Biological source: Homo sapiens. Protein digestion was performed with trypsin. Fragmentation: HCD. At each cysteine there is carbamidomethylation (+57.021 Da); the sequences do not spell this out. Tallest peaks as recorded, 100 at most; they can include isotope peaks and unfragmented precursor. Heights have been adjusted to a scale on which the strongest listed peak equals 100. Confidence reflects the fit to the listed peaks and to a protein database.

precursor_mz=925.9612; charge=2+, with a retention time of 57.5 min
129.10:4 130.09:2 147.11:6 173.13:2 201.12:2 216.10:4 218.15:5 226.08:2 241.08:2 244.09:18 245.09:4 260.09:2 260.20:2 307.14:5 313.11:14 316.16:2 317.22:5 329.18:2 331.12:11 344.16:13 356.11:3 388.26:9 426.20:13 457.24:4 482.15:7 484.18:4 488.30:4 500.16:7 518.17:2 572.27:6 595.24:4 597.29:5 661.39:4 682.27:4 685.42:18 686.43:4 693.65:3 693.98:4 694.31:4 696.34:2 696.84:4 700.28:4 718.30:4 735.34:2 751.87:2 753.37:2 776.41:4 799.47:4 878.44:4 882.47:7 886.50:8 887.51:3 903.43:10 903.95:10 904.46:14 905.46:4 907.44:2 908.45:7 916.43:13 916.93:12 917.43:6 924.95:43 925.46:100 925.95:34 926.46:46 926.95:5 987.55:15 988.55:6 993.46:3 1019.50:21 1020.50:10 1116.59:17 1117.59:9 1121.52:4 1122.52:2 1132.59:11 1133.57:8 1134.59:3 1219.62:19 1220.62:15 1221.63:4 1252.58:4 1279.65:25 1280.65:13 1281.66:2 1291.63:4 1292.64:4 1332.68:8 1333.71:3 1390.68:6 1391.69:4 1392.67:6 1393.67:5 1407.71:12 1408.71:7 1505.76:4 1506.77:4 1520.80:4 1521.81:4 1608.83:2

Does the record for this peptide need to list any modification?
No.

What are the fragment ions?
129.10 y_1-H2O+, 130.09 y_1-NH3+, 147.11 y_1+, 173.13 int(SL-CO), 201.12 int(SL), 216.10 a_2+, 226.08 b_2-H2O+, 244.09 b_2+, 260.20 y_2+, 313.11 b_3-H2O+, 329.18 int(SLQ), 331.12 b_3+, 388.26 y_3+, 426.20 b_4-H2O+, 572.27 b_5+, 685.42 y_6+, 686.43 y_6+ isotope, 718.30 b_6-NH3+, 735.34 b_6+, 799.47 y_7+, 886.50 y_8+, 887.51 y_8+ isotope, 987.55 y_9+, 988.55 y_9+ isotope, 1116.59 y_10+, 1117.59 y_10+ isotope, 1279.65 y_11+, 1280.65 y_11+ isotope, 1281.66 y_11+ 2nd isotope, 1390.68 y_12-NH3+, 1391.69 y_12-NH3+ isotope, 1407.71 y_12+, 1408.71 y_12+ isotope, 1520.80 y_13+, 1521.81 y_13+ isotope

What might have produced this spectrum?
1. NESLQYETSNPTVQLK | 99%

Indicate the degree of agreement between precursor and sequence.
The calculated m/z is 925.9602, so the error is +1.1 ppm.